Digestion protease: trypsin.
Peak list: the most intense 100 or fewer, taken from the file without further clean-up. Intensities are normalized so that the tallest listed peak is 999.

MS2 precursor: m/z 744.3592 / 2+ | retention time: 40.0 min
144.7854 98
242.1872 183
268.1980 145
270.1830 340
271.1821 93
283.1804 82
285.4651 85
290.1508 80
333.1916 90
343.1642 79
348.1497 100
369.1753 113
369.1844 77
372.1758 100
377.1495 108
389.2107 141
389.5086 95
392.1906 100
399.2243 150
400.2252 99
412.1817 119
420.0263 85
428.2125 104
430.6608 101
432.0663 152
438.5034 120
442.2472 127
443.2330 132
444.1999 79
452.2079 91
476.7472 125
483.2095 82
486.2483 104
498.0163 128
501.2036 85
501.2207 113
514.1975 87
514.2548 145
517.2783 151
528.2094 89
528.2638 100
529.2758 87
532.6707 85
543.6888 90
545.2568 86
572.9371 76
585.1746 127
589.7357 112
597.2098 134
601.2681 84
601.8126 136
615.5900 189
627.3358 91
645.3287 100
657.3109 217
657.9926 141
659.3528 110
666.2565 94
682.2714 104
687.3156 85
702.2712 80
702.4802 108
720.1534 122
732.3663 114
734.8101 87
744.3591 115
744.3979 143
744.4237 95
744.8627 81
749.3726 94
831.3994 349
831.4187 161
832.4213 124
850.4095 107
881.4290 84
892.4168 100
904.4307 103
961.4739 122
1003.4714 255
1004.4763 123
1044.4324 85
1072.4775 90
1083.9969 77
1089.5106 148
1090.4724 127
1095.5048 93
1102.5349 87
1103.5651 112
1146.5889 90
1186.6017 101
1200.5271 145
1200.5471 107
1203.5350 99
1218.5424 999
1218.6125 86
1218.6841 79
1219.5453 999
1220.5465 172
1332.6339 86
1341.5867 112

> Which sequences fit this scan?
[+57.0215]-VIEEEWQQVDR (0.85)

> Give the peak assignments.
1218.5424: y9 | 1219.5453: y9 isotope | 270.1830: b2 | 657.3109: b5 | 242.1872: a2 | 1220.5465: y9 2nd isotope | 831.4187: y6 | 517.2783: y4 | 399.2243: b3 | 1089.5106: y8 | 1200.5271: y9-H2O | 389.2107: y3 | 832.4213: y6 isotope | 744.3591: parent²⁺ | 501.2207: int IEEE | 372.1758: int IEE | 528.2638: b4 | 645.3287: y5 | 1072.4775: y8-NH3 | 545.2568: y8²⁺ | 601.2681: y9-NH3²⁺ | 744.8627: parent²⁺ isotope | 290.1508: y2 | 343.1642: int QVD

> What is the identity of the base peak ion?
m/z 1218.5424 is identified as y9, representing the last 9 residues (EEEWQQVDR), charge 1+.

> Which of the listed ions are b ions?
b2, b3, b4 and b5.

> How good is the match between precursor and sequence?
The deviation from the calculated m/z of 744.3599 is -0.9 ppm.